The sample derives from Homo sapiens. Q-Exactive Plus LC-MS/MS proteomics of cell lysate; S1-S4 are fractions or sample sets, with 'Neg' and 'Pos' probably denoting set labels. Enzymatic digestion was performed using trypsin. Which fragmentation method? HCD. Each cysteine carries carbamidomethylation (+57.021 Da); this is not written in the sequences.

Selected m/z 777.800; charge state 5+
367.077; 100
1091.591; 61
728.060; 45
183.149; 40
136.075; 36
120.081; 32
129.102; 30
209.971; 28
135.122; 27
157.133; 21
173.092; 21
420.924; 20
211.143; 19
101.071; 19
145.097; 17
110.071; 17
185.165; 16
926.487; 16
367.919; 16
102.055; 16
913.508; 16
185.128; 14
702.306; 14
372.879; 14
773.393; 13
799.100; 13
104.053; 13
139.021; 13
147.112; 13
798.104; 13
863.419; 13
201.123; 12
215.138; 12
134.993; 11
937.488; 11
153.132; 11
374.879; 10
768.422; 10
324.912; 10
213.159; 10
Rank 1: TAEEMKATESGAQSAPLPMEGVDISPKQDEGVLKVIK isolated at M+1
Certainty: tentative
Other possibilities: none in contention
Precursor neutral mass: 3883.964 Da (M+1 peak)
Explained peaks: 101.071 -> immonium Q; 102.055 -> immonium E; 104.053 -> immonium M; 129.102 -> y1-H2O; 145.097 -> a2; 147.112 -> y1; 173.092 -> b2; 702.306 -> b14-H2O++; 728.060 -> y20+++; 798.104 -> y22+++; 1091.591 -> y20++